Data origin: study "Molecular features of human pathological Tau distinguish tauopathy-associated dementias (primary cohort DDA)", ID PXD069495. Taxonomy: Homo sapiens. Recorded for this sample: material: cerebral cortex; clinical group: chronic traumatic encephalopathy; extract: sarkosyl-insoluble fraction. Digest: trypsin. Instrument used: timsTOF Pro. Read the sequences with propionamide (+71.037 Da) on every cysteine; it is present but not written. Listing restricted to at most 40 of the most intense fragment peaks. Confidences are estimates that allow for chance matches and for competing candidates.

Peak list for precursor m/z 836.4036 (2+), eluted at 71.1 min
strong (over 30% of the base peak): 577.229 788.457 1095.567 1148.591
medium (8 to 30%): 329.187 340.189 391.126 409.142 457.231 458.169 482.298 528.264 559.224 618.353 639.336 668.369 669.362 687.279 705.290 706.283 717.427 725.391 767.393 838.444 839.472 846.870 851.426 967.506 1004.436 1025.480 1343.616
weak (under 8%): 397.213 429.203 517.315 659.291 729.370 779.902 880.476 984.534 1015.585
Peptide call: SQLPLEGLEQPACDT
Reliability: 90%
Next best: none found
Chemical formula: C70H114N18O27S; Calculated mass: 1670.7822 Da; Bond coverage: 6 of 14; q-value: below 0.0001; Species: Homo sapiens; Order taken from the database: S1-L3, P4-E6, L8-E9, P11-A12, C13-T15
Annotation: 329.187 b3 | 340.189 internal PLE | 391.126 y3-H2O | 409.142 y3 | 458.169 internal PACD | 559.224 y5-H2O | 577.229 y5 | 639.336 internal PLEGLE | 668.369 b6 | 687.279 y6-H2O | 705.290 y6 | 725.391 b7 | 967.506 b9 | 1004.436 y9 | 1095.567 b10 | 1343.616 y12